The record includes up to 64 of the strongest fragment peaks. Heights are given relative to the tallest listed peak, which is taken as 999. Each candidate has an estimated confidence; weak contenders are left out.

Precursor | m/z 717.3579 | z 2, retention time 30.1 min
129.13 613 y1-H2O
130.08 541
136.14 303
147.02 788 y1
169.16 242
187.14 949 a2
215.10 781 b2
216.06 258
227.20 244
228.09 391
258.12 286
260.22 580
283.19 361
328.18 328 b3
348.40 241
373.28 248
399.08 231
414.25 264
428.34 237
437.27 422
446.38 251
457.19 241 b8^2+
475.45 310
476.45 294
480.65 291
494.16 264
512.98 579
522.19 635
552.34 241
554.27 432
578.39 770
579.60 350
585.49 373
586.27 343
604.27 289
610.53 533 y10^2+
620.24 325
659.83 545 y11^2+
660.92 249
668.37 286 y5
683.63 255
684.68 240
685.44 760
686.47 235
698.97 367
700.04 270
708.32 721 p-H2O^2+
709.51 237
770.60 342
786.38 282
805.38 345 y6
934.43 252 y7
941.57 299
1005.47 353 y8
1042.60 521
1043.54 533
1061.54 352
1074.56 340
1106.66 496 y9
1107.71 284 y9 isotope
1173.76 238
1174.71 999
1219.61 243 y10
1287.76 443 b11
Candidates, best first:
1) DVITAEHFNLM[Oxidation]K | 0.98
Chemical formula: C63H100N16O20S; Mass error: -0.6 ppm; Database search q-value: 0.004; Species: Ruminiclostridium cellulolyticum; Observed mass: 1432.701 Da; Order not shown by the fragments: N9-M11

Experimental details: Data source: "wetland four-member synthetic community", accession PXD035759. Cell pellets lysed in SDS/DTT buffer at 60 °C, TCA/acetone precipitation, filter-aided sample preparation with Trypsin/LysC digestion; 2D-LC-MS/MS, label-free, on an Orbitrap instrument. Sample details: organism: Ruminiclostridium cellulolyticum + Desulfovibrio vulgaris + Methanospirillum hungatei + Methanosaeta concilii; strain: H10 + Hildenborough + JF-1 + GP6; material: cells (quad-culture cell pellet); medium: modified VM medium with 10 g/L cellulose. Proteolysis was carried out with trypsin. The fragmentation method was HCD, and the measurements were made on LTQ Orbitrap Elite. Fragment masses are of low resolution, good to about 0.5 m/z.